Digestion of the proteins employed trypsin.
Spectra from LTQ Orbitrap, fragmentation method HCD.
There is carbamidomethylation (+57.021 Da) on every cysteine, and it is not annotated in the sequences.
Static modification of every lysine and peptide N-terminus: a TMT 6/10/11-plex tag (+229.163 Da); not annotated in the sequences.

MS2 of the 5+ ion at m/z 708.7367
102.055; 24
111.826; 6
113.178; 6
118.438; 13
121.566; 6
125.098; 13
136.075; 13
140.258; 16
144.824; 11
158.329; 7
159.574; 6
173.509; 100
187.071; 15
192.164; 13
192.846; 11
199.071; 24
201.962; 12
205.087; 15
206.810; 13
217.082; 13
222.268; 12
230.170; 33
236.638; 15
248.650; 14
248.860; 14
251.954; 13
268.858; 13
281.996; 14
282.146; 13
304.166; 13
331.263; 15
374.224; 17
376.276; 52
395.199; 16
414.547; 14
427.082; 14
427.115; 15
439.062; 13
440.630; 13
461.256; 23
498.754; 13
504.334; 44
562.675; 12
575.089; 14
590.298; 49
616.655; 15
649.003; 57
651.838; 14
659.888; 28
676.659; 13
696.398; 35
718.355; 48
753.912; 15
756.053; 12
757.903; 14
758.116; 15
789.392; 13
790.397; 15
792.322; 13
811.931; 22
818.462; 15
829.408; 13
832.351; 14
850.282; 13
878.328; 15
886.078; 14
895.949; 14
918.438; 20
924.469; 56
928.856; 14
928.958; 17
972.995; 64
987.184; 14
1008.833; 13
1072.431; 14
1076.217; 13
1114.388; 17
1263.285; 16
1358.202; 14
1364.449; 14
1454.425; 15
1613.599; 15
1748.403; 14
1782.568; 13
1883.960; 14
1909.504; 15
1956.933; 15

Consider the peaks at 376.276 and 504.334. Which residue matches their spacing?
That is a gap of 128.058, so it matches glutamine (Q) (residue mass 128.059).

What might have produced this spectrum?
GSSEQAESDNM[Oxidation]DVPPEDDSKEGAGEQK 99%

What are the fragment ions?
102.055 [imm(E)]; 230.170 [intact tag]; 374.224 [b2]; 376.276 [y1]; 461.256 [b3]; 504.334 [y2]; 590.298 [b4]; 616.655 [y13^3+]; 649.003 [y14^3+]; 696.398 [y9^2+]; 718.355 [b5]; 753.912 [y10^2+]; 789.392 [b6]; 818.462 [y6]; 918.438 [b7]; 924.469 [y13^2+]; 972.995 [y14^2+]

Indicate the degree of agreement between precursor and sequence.
The calculated m/z is 708.7365, so the error is +0.3 ppm.

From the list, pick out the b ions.
b2, b3, b4, b5, b6 and b7.

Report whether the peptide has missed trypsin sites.
The missed-cleavage count is 1, with no cut after K20.